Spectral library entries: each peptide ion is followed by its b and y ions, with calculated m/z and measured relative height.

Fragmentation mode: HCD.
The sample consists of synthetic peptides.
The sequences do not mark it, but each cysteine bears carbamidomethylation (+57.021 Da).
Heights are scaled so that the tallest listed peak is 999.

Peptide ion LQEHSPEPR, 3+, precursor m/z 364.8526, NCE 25
175.119: 70 "y1" / 242.150: 140 "b2" / 249.637: 386 "y4++" / 254.629: 105 "b4++" / 272.172: 579 "y2" /
293.153: 123 "y5++" / 298.145: 88 "b5++" / 361.683: 298 "y6++" / 401.214: 88 "y3" / 426.204: 368 "y7++" /
490.233: 543 "y8++" / 498.267: 999 "y4" / 508.251: 105 "b4" / 585.299: 596 "y5" / 595.283: 53 "b5" /
722.358: 140 "y6"

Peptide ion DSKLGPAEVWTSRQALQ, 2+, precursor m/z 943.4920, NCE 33
147.076: 263 "y1" / 203.066: 110 "b2" / 260.160: 66 "y2" / 331.161: 384 "b3" / 444.245: 999 "b4" /
501.267: 472 "b5" / 615.357: 77 "y5" / 669.357: 22 "b7" / 702.389: 187 "y6" / 778.415: 44 "y14++" /
798.399: 77 "b8" / 803.437: 318 "y7" / 813.915: 88 "b15++" / 842.462: 187 "y15++" / 870.457: 110 "b16++" /
885.979: 132 "y16++" / 897.468: 66 "b9" / 989.516: 538 "y8" / 1083.547: 33 "b10" / 1088.585: 351 "y9" /
1184.595: 44 "b11" / 1217.627: 154 "y10" / 1288.664: 88 "y11" / 1385.717: 472 "y12" / 1442.739: 648 "y13" /
1555.823: 132 "y14"

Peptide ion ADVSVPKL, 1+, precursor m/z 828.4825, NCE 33
187.071: 50 "b2" / 260.197: 190 "y2" / 286.140: 140 "b3" / 357.250: 999 "y3" / 373.172: 220 "b4" /
456.318: 60 "y4" / 472.240: 20 "b5" / 543.350: 30 "y5" / 642.419: 50 "y6"

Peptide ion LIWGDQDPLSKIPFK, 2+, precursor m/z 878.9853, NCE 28
147.113: 50 "y1" / 227.175: 90 "b2" / 294.181: 40 "y2" / 391.234: 689 "y3" / 413.255: 40 "b3" /
470.276: 40 "b4" / 504.318: 90 "y4" / 585.303: 40 "b5" / 586.837: 20 "y10++" / 632.413: 30 "y5" /
644.351: 30 "y11++" / 672.862: 130 "y12++" / 713.362: 30 "b6" / 719.445: 40 "y6" / 765.901: 999 "y13++" /
822.443: 90 "y14++" / 828.389: 110 "b7" / 929.582: 350 "y8" / 1038.526: 30 "b9" / 1044.609: 60 "y9" /
1125.557: 30 "b10" / 1172.667: 70 "y10" / 1253.652: 60 "b11" / 1287.694: 60 "y11" / 1344.716: 180 "y12" /
1366.737: 300 "b12" / 1530.795: 120 "y13" / 1610.858: 20 "b14"

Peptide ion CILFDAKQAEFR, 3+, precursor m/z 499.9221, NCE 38
175.119: 413 "y1" / 274.122: 348 "b2" / 322.187: 652 "y2" / 387.206: 87 "b3" / 389.714: 152 "y6++" /
425.233: 174 "y7++" / 451.230: 152 "y3" / 482.746: 152 "y8++" / 522.267: 565 "y4" / 556.280: 152 "y9++" /
612.822: 109 "y10++" / 650.326: 999 "y5" / 778.421: 326 "y6" / 849.458: 413 "y7" / 964.485: 434 "y8" /
1111.553: 130 "y9"

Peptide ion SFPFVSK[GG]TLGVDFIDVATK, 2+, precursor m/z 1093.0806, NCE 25
235.108: 30 "b2" / 248.160: 60 "y2" / 319.198: 140 "y3" / 332.160: 50 "b3" / 418.266: 80 "y4" /
479.229: 80 "b4" / 533.293: 90 "y5" / 578.297: 130 "b5" / 646.377: 30 "y6" / 665.329: 50 "b6" /
793.445: 80 "y7" / 804.436: 40 "y14++" / 853.970: 70 "y15++" / 907.467: 90 "b7" / 908.472: 200 "y8" /
976.030: 999 "y17++" / 1007.541: 80 "y9" / 1008.515: 70 "b8" / 1049.565: 40 "y18++" / 1064.562: 350 "y10" /
1121.599: 150 "b9" / 1177.646: 150 "y11" / 1178.620: 110 "b10" / 1277.689: 80 "b11" / 1278.694: 310 "y12" /
1520.832: 70 "y13" / 1607.864: 190 "y14"

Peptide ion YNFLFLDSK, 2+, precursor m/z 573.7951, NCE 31
147.113: 60 "y1" / 234.145: 380 "y2" / 278.114: 969 "b2" / 349.172: 400 "y3" / 425.182: 240 "b3" /
462.256: 370 "y4" / 538.266: 20 "b4" / 609.324: 999 "y5" / 722.408: 559 "y6" / 869.477: 799 "y7" /
983.520: 280 "y8"